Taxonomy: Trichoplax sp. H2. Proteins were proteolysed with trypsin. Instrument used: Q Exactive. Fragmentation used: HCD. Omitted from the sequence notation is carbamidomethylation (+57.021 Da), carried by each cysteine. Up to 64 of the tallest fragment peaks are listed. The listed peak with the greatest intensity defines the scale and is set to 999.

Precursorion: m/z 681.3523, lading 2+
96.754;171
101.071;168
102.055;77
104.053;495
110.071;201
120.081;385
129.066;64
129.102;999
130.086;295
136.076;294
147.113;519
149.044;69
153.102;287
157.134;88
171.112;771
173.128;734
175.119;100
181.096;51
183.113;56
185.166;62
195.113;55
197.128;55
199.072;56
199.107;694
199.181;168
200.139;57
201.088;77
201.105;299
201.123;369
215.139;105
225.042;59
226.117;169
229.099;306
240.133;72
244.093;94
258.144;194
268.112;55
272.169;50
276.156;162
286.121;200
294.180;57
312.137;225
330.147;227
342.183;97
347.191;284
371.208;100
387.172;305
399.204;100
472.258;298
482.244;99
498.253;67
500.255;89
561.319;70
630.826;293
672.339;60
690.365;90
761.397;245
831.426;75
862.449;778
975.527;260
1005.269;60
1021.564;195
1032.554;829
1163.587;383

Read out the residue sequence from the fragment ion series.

Precursor: m/z 681.3523; charge: 2+; neutral mass: 1360.690 Da.

The y ions, taken from the C-terminus, build up from water plus a proton (19.018):
y1 147.113: +128.095 = K
y2 276.156: +129.043 = E
y3 347.191: +71.035 = A
y5 561.319: +214.128 = a gap consistent with L/I + T
y6 690.365: +129.046 = E
y7 761.397: +71.032 = A
y8 862.449: +101.052 = T
y9 975.527: +113.078 = L/I
y10 1032.554: +57.027 = G
y11 1163.587: +131.033 = M
Difference between MH+ and the last y ion: 198.11 = a gap consistent with P + T

The b ions, taken from the N-terminus, build up from a proton (1.007):
b2 199.107: +198.100 = a gap consistent with P + T
b3 330.147: +131.040 = M
b4 387.172: +57.025 = G
b5 500.255: +113.083 = L/I
b7 672.339: +172.084 = a gap consistent with A + T

Partial sequence: [gap 198.100]MGLTAE[gap 214.128]AEK. Read L as L or I.

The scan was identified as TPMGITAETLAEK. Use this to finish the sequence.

Gap 198.100 -> TP (198.100)
Gap 214.128 -> TL (214.132)
Whole peptide: calculated 1360.691 Da, measured 1360.690.

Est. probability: 99%
What each peak is:
102.055	imm E
104.053	imm M
129.102	y1-18
130.086	y1-17
147.113	y1
171.112	a2
181.096	b2-18
197.128	internal IT-18
199.107	b2
201.088	internal AE
201.105	internal PM-28
215.139	internal IT
229.099	internal PM
258.144	y2-18
276.156	y2
286.121	internal PMG
312.137	b3-18
330.147	b3
347.191	y3
387.172	b4
399.204	internal PMGI
472.258	a5
482.244	b5-18
500.255	b5
561.319	y5
630.826	y12^2
672.339	b7
690.365	y6
761.397	y7
862.449	y8
975.527	y9
1032.554	y10
1163.587	y11